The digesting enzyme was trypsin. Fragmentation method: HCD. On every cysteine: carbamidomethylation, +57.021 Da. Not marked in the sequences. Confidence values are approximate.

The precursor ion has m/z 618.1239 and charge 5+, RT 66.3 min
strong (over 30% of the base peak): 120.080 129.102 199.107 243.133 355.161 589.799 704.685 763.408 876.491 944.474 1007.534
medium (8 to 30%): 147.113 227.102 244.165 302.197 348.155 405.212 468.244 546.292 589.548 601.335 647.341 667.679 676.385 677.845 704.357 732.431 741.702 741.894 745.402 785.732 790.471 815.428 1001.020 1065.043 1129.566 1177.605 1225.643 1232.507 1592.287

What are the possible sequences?
#1 IKIEFTPEQIEEFKEAFMLFDRTPK, very strong, 99%

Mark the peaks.
immonium F (120.080); y1-H2O (129.102); y1 (147.113); TP internal (199.107); PE internal (227.102); IE internal (243.133); y2 (244.165); EAF internal (348.155); PEQ internal (355.161); EFK internal (405.212); PEQI internal (468.244); y16³⁺ (667.679); y11²⁺ (677.845); b6 (732.431); y12²⁺ (741.894); y6-H2O (745.402); y6 (763.408); y19³⁺ (785.732); y13²⁺ (815.428); y7 (876.491); y15²⁺ (944.474); y16²⁺ (1001.020); y8 (1007.534); y17²⁺ (1065.043); y18²⁺ (1129.566); y10 (1225.643)